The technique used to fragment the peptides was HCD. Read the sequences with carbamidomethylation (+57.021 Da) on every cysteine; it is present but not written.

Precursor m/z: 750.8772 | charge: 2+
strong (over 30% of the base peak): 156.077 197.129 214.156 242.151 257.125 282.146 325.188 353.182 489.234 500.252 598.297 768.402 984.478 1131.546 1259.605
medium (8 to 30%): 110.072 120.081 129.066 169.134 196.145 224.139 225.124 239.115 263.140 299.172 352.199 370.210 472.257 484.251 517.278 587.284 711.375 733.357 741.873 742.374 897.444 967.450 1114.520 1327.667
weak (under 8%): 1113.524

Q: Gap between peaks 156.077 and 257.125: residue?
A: The residue matching the gap of 101.048 is threonine (T), residue mass 101.048.

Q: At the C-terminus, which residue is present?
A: The residue is histidine (H).

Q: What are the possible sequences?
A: QIGAFSEGINNLTH
Match confidence: confident

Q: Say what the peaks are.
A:
156.077: y1
257.125: y2
484.251: y4
598.297: y5
711.375: y6
768.402: y7
897.444: y8
984.478: y9
1259.605: y12
242.151: b2
299.172: b3
370.210: b4
517.278: b5
733.357: b7
1131.546: b11
239.115: y2-H2O
967.450: y9-NH3
224.139: b2-H2O
225.124: b2-NH3
282.146: b3-NH3
352.199: b4-H2O
353.182: b4-NH3
500.252: b5-NH3
587.284: b6-NH3
1114.520: b11-NH3
1327.667: b13-H2O
214.156: a2
741.873: prec-H2O^2
129.066: internal GA
110.072: Imm-H
120.081: Imm-F
742.374: prec-H2O^2 isotope

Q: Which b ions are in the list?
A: b2, b3, b4, b5, b7 and b11.

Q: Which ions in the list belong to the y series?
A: y1, y2, y4, y5, y6, y7, y8, y9 and y12.

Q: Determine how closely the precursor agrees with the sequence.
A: theoretical_mz=750.8757; error=+2.0 ppm.

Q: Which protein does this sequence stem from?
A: Liprin-beta-1 (PPFIBP1, Q86W92), residues 971 to 984.